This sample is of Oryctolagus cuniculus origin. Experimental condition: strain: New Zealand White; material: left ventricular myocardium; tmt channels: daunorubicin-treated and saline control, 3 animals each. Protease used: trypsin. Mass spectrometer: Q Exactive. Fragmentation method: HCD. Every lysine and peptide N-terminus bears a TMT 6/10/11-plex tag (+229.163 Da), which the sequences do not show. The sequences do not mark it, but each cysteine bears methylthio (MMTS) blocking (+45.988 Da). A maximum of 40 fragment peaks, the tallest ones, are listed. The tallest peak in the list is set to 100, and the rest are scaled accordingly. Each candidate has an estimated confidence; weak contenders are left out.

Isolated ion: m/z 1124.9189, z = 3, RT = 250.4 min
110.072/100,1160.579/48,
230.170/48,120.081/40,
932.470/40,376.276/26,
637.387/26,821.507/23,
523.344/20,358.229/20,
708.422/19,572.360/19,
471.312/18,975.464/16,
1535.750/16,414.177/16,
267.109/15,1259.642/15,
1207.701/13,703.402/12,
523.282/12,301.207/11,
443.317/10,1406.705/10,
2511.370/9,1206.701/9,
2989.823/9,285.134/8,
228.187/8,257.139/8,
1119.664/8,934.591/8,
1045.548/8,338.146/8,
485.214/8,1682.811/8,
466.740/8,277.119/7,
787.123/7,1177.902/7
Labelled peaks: 376.276 -> y1 | 523.344 -> y2 | 637.387 -> y3 | 708.422 -> y4 | 821.507 -> y5 | 934.591 -> y6 | 1119.664 -> y8 | 1206.701 -> y9 | 301.207 -> b1 | 358.229 -> b2 | 471.312 -> b3 | 572.360 -> b4 | 703.402 -> b5 | 932.470 -> b7 | 1045.548 -> b8 | 1160.579 -> b9 | 1259.642 -> b10 | 1406.705 -> b11 | 1535.750 -> b12 | 443.317 -> a3 | 257.139 -> FH-CO internal | 267.109 -> HE internal | 277.119 -> FE internal | 285.134 -> FH internal | 338.146 -> HEA internal | 414.177 -> EFH internal | 485.214 -> FHEA internal | 110.072 -> H immonium | 120.081 -> F immonium | 230.170 -> cleaved tag
Ranked matches:
1) AGLTMNDIDVFEFHEAFSGQILANFK, very high, 99%
Modified residues: only the fixed ones
Chemical formula: C149[13C]8H236N34[15N]2O44S
Theoretical neutral mass: 3371.7266 Da
Precursor error: +2.5 ppm
Matched intensity: 87%
Backbone bonds with an ion: 19 of 25
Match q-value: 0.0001